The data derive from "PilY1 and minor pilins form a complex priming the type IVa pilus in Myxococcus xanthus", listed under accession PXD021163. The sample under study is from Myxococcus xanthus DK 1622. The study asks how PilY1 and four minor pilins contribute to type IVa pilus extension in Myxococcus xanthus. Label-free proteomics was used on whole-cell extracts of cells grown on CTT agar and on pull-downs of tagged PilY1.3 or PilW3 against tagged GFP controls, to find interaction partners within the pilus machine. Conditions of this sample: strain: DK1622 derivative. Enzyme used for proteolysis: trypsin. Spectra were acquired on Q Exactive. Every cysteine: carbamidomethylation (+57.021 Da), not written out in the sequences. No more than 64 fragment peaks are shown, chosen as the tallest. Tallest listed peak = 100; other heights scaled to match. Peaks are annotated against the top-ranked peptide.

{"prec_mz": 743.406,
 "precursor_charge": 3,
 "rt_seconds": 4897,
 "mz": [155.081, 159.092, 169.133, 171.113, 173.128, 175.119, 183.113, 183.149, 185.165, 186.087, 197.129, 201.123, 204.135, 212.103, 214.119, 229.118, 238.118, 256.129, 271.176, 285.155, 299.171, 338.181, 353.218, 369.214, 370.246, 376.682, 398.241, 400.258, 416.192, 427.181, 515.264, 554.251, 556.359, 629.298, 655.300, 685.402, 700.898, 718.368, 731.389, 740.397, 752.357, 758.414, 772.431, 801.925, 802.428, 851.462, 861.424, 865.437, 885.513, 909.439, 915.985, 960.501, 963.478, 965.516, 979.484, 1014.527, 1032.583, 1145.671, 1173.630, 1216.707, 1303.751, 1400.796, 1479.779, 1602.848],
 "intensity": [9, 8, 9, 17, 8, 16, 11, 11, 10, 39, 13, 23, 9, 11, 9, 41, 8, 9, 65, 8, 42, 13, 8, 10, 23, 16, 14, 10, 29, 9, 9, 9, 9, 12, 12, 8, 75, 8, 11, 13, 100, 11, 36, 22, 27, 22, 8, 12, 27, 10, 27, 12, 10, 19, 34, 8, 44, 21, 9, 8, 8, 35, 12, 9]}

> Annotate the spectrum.
204.135	y2 +GK
400.258	y4 +PV
556.359	y5 +R
685.402	y6 +E
772.431	y7 +S
885.513	y8 +L
1032.583	y9 +F
1145.671	y10 +L
1216.707	y11 +A
1303.751	y12 +S
1400.796	y13 +P
700.898	y13(2+)
758.414	y14(2+) +D
1602.848	y15 +S
801.925	y15(2+)
851.462	y16(2+) +V
915.985	y17(2+) +E
965.516	y18(2+) +V
186.087	b3 +GAG
299.171	b4 +L
398.241	b5 +V
271.176	a4
370.246	a5
169.133	internal PV-CO
173.128	internal LS-CO
183.113	internal LS-H2O
197.129	internal PV
201.123	internal LS
229.118	internal VE
238.118	internal PSA-H2O
256.129	internal PSA
369.214	internal PSAL
802.428	y15(2+)+i

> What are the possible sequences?
GAGLVEVSDPSALFLSERPVGK
Confidence in the match: 0.90
Competing matches: none found
Probably co-isolated: GLGHTGGTLDKLESIPGFNVNLPTSEYR, 4+, precursor 743.88. Ions: b2 171.113, y1 175.119, y2 338.181, y6 752.357, y7 865.437, b10 909.439, y8 979.484, b15 1479.779